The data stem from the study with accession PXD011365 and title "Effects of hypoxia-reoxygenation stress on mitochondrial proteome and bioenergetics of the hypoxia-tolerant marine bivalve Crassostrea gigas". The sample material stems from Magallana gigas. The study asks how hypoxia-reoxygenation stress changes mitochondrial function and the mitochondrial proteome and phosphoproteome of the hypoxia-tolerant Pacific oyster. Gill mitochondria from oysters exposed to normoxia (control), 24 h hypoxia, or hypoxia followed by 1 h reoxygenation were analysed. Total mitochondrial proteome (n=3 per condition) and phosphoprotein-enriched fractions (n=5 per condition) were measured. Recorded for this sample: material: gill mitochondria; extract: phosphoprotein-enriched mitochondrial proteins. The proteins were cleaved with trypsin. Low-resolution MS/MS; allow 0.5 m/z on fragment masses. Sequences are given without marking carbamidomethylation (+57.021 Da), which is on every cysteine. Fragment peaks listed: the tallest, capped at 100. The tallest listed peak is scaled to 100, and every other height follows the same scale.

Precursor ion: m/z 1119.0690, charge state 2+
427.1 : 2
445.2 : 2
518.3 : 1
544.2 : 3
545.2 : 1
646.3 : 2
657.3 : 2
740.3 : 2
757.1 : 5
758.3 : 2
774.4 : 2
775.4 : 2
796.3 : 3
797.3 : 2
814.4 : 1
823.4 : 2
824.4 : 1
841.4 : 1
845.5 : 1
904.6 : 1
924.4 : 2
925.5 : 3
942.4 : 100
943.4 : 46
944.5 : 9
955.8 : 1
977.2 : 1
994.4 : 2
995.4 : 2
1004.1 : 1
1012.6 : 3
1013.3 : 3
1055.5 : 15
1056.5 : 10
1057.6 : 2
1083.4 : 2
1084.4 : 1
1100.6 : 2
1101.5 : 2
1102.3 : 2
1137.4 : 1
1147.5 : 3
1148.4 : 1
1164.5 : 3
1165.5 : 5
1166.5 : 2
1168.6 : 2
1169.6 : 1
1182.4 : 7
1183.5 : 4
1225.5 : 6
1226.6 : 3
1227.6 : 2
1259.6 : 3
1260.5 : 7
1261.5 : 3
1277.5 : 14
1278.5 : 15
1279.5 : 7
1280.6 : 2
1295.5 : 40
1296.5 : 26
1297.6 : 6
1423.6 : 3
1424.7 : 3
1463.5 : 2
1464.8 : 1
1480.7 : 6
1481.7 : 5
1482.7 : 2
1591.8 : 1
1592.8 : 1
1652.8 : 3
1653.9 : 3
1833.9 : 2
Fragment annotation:
  646.3 y5
  757.1 b7
  758.3 b7 13C
  796.3 b8-H2O
  942.4 y8
  943.4 y8 13C
  994.4 b10-H2O
  1055.5 y9
  1056.5 y9 13C
  1164.5 b12-H2O
  1165.5 b12-NH3
  1166.5 b12-NH3 13C
  1168.6 y10
  1169.6 y10 13C
  1182.4 b12
  1183.5 b12 13C
  1225.5 y11
  1226.6 y11 13C
  1277.5 b13-H2O
  1278.5 b13-NH3
  1279.5 b13-NH3 13C
  1295.5 b13
  1296.5 b13 13C
  1423.6 y13
  1424.7 y13 13C
  1480.7 y14
  1481.7 y14 13C
  1652.8 y16
  1653.9 y16 13C
Proposed sequence: IVNEEGDGPTGLIPAQQLEEK
Estimated confidence: confident
Not ruled out: none close
PTMs: none; Chemical formula: C96H157N25O36; Calculated mass: 2236.1223 Da; Precursor error: +0.5 ppm; Measured neutral mass: 2236.123 Da